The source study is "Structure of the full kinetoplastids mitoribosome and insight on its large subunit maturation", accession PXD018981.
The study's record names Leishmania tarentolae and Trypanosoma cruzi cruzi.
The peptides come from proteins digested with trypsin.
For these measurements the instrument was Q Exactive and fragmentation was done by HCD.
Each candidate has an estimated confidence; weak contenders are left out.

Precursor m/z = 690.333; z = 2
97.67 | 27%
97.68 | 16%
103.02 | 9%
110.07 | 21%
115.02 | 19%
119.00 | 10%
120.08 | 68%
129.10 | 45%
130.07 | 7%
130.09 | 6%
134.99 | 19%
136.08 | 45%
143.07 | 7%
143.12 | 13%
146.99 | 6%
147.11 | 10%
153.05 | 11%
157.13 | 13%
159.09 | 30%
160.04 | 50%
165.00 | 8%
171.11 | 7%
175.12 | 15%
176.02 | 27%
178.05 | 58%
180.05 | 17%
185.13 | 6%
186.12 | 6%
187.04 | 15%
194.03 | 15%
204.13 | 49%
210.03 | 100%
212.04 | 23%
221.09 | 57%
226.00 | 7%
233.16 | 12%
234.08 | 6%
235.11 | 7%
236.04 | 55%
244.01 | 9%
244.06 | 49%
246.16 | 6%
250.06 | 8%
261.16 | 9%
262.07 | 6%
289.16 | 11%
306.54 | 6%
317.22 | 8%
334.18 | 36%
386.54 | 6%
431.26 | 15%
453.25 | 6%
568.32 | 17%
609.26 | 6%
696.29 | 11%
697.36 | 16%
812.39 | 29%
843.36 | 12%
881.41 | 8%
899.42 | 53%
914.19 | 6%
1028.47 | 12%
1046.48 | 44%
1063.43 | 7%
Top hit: YGIFSN[Deamidated]EHNIGK (99%)
Modified residues: deamidation on N6 | Chemical formula: C62H90N16O20 | Calculated mass: 1378.6517 Da | Explained intensity: 42% | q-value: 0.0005 | Source protein: Uncharacterized protein (LtaPh_1612200, A0A640KCQ4) | Location: 82-93 | Taxon: Leishmania tarentolae | Observed mass: 1378.651 Da | Residues the ladder does not order: Y1-G2
Peaks accounted for:
110.07: H immonium
120.08: F immonium
129.10: y1-H2O
130.09: y1-NH3
136.08: Y immonium
147.11: y1
186.12: y2-H2O
204.13: y2
221.09: b2
317.22: y3
334.18: b3
431.26: y4
568.32: y5
697.36: y6
812.39: y7
881.41: y8-H2O
899.42: y8
1028.47: y9-H2O
1046.48: y9